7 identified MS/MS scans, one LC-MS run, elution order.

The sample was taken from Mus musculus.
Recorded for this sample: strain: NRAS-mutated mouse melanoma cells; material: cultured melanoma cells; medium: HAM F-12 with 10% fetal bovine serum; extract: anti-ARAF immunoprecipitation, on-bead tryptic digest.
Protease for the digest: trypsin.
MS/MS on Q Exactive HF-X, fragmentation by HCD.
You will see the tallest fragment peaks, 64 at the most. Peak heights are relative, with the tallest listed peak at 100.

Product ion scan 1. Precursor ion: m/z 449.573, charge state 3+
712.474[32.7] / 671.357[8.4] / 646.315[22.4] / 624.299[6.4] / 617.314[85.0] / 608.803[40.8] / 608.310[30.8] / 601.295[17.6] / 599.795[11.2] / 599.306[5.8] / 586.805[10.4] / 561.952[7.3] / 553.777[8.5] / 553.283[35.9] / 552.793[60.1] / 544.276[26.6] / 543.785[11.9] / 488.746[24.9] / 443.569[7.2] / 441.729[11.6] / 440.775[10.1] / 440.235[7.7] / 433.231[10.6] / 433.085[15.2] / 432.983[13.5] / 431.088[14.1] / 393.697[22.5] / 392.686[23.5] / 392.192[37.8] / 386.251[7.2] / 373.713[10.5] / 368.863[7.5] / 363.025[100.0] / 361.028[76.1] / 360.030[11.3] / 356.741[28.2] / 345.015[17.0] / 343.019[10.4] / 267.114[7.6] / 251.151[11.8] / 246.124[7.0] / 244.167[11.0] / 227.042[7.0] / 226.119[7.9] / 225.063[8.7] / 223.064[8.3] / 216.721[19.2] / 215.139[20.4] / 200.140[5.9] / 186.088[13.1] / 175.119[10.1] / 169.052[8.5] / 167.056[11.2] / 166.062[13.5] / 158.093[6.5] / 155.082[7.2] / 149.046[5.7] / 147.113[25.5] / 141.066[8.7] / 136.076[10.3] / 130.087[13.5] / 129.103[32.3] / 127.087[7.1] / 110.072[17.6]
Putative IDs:
1) LESRDLERNSK (90%)
Precursor neutral mass: 1345.697 Da
Fragment annotation: 617.314 = y_10(2+); 552.793 = y_9(2+); 608.803 = y_10-NH3(2+); 129.103 = y_1-H2O; 608.310 = y_10-H2O(2+); 544.276 = y_9-NH3(2+); 147.113 = y_1; 215.139 = a_2; 601.295 = b_5; 130.087 = y_1-NH3; 543.785 = y_9-H2O(2+); 373.713 = y_6(2+); 368.863 = y_9(3+); 443.569 = precursor-H2O(3+)

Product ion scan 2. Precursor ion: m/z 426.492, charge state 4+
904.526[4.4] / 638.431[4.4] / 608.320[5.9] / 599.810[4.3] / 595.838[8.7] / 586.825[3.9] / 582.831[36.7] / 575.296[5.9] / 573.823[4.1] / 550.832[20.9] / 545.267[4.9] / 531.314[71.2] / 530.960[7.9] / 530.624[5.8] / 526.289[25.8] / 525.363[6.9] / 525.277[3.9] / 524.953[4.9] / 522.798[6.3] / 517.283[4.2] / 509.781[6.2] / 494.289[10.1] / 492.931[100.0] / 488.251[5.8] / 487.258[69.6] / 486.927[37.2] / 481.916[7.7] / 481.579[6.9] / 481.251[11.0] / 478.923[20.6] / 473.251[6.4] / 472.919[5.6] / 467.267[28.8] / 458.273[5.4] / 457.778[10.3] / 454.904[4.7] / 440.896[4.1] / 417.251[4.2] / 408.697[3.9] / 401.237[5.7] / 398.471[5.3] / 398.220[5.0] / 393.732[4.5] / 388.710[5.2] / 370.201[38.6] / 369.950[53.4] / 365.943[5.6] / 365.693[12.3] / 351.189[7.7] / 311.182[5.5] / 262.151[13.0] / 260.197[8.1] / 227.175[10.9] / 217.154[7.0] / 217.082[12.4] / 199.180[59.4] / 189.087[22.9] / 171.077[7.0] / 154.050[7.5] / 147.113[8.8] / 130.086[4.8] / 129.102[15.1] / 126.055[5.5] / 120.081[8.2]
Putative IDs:
1) LLPGRPPRDRGPESR (99%)
Precursor neutral mass: 1701.939 Da
Fragment annotation: 492.931 = y_13(3+); 199.180 = a_2; 369.950 = y_13(4+); 370.201 = y_13(4+) isotope; 262.151 = y_2; 227.175 = b_2; 530.960 = y_14(3+) isotope; 351.189 = y_6(2+); 575.296 = y_10-NH3(2+); 488.251 = y_4; 530.624 = y_14(3+); 311.182 = internal-PGR; 398.471 = y_14(4+) isotope; 398.220 = y_14(4+); 545.267 = y_5; 408.697 = y_7(2+)

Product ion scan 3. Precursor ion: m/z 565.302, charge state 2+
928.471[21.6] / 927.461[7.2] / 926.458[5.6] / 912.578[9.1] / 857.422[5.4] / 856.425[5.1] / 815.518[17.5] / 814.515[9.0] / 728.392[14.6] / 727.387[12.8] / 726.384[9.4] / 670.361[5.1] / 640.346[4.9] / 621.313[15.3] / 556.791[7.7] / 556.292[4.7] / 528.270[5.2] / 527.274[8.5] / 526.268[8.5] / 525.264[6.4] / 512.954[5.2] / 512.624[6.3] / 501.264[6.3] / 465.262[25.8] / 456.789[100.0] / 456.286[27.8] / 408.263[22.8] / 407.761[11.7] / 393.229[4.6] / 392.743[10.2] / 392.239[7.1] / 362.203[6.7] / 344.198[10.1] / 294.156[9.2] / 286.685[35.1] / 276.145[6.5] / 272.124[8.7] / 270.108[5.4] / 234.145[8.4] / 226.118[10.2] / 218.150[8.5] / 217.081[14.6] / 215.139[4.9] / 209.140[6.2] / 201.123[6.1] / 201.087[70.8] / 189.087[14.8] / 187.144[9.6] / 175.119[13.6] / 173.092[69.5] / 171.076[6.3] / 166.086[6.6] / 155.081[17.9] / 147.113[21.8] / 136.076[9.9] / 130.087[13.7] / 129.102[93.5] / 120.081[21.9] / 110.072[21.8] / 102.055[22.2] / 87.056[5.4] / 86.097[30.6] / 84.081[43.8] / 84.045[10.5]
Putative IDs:
1) AELEDLRQR (95%)
Precursor neutral mass: 1128.589 Da
Fragment annotation: 201.087 = b_2; 173.092 = a_2; 286.685 = y_4(2+); 86.097 = imm(L/I); 465.262 = y_7(2+); 102.055 = imm(E); 175.119 = y_1; 84.045 = imm(E-H2O); 344.198 = y_5(2+); 556.791 = precursor-NH3(2+); 670.361 = y_5-NH3; 556.292 = precursor-H2O(2+)

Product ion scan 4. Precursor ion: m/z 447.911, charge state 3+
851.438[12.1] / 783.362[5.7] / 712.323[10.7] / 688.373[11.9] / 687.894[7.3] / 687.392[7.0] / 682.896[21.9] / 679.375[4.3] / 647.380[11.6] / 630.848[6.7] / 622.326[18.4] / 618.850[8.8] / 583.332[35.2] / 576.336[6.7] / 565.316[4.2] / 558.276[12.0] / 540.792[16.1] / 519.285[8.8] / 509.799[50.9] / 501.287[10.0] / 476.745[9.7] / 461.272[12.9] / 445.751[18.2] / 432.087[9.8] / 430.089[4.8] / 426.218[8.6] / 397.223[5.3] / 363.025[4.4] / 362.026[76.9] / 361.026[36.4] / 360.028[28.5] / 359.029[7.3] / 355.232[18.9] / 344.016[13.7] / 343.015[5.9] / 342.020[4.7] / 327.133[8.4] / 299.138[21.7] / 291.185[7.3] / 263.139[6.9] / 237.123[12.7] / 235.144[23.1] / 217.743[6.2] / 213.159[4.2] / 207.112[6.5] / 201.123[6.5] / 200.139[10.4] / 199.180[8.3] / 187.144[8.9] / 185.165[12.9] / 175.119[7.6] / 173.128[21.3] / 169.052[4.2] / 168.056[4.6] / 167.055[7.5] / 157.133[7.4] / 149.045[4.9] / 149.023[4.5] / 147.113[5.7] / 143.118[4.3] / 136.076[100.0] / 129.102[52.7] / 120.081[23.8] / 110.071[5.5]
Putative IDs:
1) ILTYYGAQKER (90%)
Precursor neutral mass: 1340.711 Da
Fragment annotation: 136.076 = imm(Y); 851.438 = y_7; 558.276 = y_9(2+); 688.373 = y_6; 426.218 = y_7(2+); 199.180 = a_2; 175.119 = y_1

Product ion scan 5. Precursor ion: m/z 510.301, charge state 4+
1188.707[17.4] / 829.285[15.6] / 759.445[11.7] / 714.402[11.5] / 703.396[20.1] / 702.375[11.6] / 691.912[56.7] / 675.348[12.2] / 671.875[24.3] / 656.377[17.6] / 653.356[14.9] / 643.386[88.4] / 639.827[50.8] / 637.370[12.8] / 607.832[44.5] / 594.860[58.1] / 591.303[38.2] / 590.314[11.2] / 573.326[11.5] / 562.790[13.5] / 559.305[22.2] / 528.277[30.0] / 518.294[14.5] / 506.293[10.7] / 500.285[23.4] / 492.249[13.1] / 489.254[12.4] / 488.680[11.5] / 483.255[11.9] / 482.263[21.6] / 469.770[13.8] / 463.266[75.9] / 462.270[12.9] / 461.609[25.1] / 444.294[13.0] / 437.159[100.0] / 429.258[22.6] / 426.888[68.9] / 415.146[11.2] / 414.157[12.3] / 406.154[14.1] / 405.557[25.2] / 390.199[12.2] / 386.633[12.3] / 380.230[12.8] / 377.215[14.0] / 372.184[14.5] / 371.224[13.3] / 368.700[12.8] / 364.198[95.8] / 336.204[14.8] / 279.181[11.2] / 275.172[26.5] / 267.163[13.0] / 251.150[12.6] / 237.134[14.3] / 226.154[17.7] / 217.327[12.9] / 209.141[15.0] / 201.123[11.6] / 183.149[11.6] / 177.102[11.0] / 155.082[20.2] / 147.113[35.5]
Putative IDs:
1) KGGDGIKPPPIIGRFGTSLK (90%)
Precursor neutral mass: 2037.175 Da
Fragment annotation: 643.386 = y_12(2+); 594.860 = y_11(2+); 691.912 = y_13(2+); 147.113 = y_1; 528.277 = b_6; 461.609 = y_13(3+); 500.285 = a_6; 429.258 = y_12(3+); 656.377 = b_7; 1188.707 = y_11; 377.215 = b_8(2+); 368.700 = b_8-NH3(2+); 637.370 = y_19(3+)

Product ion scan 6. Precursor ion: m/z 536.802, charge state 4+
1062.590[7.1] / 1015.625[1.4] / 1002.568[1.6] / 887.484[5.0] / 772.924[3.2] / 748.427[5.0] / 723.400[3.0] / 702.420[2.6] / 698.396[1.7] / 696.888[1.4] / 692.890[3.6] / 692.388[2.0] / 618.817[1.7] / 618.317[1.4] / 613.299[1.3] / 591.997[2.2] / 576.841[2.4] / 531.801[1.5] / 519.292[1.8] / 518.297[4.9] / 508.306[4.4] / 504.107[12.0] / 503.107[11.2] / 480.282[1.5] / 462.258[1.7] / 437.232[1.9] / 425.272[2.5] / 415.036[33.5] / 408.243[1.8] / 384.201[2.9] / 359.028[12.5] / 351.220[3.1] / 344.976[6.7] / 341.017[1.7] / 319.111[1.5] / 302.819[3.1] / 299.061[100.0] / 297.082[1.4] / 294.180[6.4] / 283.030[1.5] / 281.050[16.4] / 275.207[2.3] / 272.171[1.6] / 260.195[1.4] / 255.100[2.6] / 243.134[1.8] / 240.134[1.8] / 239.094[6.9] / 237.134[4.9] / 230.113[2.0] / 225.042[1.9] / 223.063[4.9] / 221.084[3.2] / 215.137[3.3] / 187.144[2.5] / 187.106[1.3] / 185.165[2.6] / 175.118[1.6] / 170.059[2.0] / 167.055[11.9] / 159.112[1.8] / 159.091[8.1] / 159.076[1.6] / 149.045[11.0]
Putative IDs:
1) ASVITQVFHVPLEERKYK (90%)
Precursor neutral mass: 2143.179 Da
Fragment annotation: 1062.590 = y_8; 887.484 = y_14(2+); 772.924 = y_12(2+); 723.400 = y_11(2+); 591.997 = y_14(3+); 240.134 = b_3-H2O; 159.076 = b_2; 531.801 = y_8(2+)

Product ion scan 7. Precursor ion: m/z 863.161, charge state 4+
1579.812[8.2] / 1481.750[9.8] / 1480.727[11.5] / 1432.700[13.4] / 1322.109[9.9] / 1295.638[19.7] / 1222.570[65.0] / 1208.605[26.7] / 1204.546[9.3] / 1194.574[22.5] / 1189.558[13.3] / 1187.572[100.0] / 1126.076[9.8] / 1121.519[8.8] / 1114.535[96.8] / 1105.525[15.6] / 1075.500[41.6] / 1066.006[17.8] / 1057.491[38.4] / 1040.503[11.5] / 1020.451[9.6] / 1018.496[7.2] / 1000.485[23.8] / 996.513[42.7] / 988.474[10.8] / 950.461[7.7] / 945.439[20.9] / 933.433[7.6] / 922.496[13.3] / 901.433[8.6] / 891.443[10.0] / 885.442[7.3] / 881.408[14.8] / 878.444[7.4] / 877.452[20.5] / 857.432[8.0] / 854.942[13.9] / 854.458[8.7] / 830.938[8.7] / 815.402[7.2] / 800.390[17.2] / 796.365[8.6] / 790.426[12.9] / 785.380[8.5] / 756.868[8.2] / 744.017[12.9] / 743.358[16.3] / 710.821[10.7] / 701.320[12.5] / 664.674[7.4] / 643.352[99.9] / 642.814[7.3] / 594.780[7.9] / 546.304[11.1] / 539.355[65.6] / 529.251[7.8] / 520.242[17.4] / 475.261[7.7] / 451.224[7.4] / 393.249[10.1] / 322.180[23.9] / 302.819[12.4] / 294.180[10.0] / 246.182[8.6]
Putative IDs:
1) SENRVDVTSSFPMTETVHHSPAYSFPAATQR (99%)
Precursor neutral mass: 3448.615 Da
Fragment annotation: 643.352 = y_6; 1114.535 = y_20(2+); 1222.570 = b_11; 1075.500 = b_10; 1057.491 = b_10-H2O; 1208.605 = y_11; 322.180 = y_6(2+); 1000.485 = y_18(2+); 1194.574 = a_11; 877.452 = y_8; 1295.638 = y_12; 1066.006 = y_19(2+); 800.390 = b_7; 743.358 = y_20(3+); 1105.525 = y_20-H2O(2+); 1432.700 = y_13; 790.426 = y_7; 701.320 = b_6; 546.304 = y_5; 988.474 = b_9; 1121.519 = b_20(2+); 901.433 = b_8; 785.380 = y_14(2+); 529.251 = b_10-H2O(2+); 475.261 = y_4; 451.224 = b_8(2+); 885.442 = y_16(2+)
Looks chimeric with: RWIGSETDLEPPVVK (2+), giving 246.182 = y_2; 539.355 = y_5; 945.439 = b_8; 1187.572 = b_10; 1579.812 = b_14